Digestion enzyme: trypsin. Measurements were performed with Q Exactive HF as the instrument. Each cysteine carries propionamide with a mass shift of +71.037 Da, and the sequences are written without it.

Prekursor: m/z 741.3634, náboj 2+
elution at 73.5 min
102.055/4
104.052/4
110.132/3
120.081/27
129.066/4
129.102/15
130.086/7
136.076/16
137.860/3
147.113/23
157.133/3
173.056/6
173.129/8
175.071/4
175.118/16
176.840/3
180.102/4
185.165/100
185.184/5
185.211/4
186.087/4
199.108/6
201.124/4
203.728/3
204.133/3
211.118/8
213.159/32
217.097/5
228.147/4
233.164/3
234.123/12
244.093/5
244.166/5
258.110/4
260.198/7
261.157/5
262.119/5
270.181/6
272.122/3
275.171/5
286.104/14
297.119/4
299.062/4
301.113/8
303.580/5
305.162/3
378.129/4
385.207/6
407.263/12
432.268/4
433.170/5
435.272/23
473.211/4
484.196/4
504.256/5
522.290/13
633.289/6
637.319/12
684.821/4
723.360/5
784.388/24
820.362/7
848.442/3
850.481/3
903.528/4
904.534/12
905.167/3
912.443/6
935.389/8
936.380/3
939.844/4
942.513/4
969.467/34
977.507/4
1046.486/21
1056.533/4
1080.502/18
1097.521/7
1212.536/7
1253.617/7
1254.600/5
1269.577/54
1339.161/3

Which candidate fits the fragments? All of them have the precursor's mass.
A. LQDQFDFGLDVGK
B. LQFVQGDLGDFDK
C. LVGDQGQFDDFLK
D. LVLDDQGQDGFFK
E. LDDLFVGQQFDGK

Result: C, LVGDQGQFDDFLK. The b and y ion matches total 3 for A, 2 for B, 15 for C, 4 for D and 4 for E.

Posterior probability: 0.99
What each peak is: 185.165 a2 | 1269.577 y11 | 969.467 y8 | 213.159 b2 | 120.081 Imm-F | 784.388 y6 | 147.113 y1 | 1080.502 y9-17 | 129.102 y1-18 | 522.290 y4 | 637.319 y5 | 407.263 y3 | 301.113 int GDQ | 130.086 y1-17 | 260.198 y2 | 1097.521 y9 | 1212.536 y10 | 270.181 b3 | 173.056 int GD | 912.443 y7 | 385.207 b4 | 261.157 int FL | 244.093 int DQ | 378.129 int FDD | 684.821 y12^2+ | 186.087 int QG | 233.164 int FL-28 | 272.122 int VGD